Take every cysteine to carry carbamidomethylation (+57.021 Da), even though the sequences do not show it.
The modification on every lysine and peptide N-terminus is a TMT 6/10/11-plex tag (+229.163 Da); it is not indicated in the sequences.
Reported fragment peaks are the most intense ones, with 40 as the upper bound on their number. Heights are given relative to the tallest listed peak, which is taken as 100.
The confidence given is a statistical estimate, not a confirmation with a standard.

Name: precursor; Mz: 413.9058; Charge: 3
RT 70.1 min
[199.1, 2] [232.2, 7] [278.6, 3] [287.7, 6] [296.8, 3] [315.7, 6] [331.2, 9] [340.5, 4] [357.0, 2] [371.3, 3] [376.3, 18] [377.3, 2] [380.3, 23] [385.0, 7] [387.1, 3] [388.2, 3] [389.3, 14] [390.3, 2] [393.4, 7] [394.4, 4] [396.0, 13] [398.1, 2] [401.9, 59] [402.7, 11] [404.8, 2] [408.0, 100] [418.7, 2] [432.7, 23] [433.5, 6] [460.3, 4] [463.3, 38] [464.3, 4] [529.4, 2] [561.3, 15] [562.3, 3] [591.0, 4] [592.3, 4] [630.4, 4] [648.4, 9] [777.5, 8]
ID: MVTSESK
Confidence: 99%
Alternative assignments: none found
Mods: only the fixed ones
Theoretical neutral mass: 1238.6946 Da
Intensity explained: 63%
Bond coverage: 5 of 6
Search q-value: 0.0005
Protein: Transferrin receptor protein 1 (TFRC, P02786)
Residues: 365-371
Residues the ladder does not order: M1-V2
Explained peaks: y1 = 376.3; y2 = 463.3; b2 = 460.3; b3 = 561.3; b4 = 648.4; b5 = 777.5; b5^2+ = 389.3; b6^2+ = 432.7; y4-18^2+ = 331.2; b4-18 = 630.4; b4-18^2+ = 315.7; b5-18^2+ = 380.3; precursor-18^3+ = 408.0; y1 13C = 377.3; y2 13C = 464.3; b3 13C = 562.3

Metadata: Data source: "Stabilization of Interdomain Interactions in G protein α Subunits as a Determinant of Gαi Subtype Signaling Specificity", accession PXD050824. Origin (species): Homo sapiens. Protease for the digest: trypsin. Fragmentation was carried out by CID, with Orbitrap Fusion as the instrument. The fragment scans are low resolution (about ±0.5 m/z).